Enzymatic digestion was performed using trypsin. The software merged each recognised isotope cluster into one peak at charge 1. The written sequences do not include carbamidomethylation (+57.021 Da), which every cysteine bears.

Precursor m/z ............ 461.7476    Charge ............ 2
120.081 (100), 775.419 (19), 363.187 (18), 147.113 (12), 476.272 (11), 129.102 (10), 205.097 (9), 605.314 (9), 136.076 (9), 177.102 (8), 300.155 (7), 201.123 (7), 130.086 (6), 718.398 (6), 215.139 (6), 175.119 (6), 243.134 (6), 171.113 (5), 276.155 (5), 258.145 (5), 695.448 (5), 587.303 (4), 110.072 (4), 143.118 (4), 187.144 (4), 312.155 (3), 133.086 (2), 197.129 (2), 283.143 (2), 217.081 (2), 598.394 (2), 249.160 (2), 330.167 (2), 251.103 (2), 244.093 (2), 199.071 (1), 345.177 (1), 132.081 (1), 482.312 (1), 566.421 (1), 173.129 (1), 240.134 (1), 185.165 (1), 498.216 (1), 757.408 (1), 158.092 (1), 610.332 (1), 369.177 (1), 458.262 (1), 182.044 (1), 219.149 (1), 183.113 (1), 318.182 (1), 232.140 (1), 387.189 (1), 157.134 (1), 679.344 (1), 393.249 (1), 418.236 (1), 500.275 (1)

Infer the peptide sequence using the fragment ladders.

Precursor at m/z 461.7476 and 2+, hence neutral mass 921.481 Da.

The y ions, taken from the C-terminus, build up from water plus a proton (19.018):
y1 147.113: +128.095 = K
y2 276.155: +129.042 = E
y3 363.187: +87.032 = S
y4 476.272: +113.085 = L/I
y5 605.314: +129.042 = E
y6 718.398: +113.084 = L/I
y7 775.419: +57.021 = G
Spacing between the final y ion and MH+: 147.07 = F

Reading the b ions from the N-terminus, with a proton (1.007) as the start:
b2 205.097: +204.090 = tentatively F + G, order unknown
b3 318.182: +113.085 = L/I

Matched peptide: FGLEISEK. Calculated mass: 921.481 Da. The mass differences alone cannot distinguish L from I.

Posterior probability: 0.99
Peak annotations:
- 120.081: F immonium
- 775.419: y7
- 363.187: y3
- 147.113: y1
- 476.272: y4
- 129.102: y1-H2O
- 205.097: b2
- 605.314: y5
- 177.102: a2
- 300.155: GLE internal
- 201.123: IS internal
- 130.086: y1-NH3
- 718.398: y6
- 215.139: LE-CO internal
- 243.134: LE internal
- 171.113: GL internal
- 276.155: y2
- 258.145: y2-H2O
- 587.303: y5-H2O
- 143.118: GL-CO internal
- 312.155: EIS-H2O internal
- 217.081: SE internal
- 330.167: EIS internal
- 199.071: SE-H2O internal
- 345.177: y3-H2O
- 173.129: IS-CO internal
- 757.408: y7-H2O
- 458.262: y4-H2O
- 183.113: IS-H2O internal
- 318.182: b3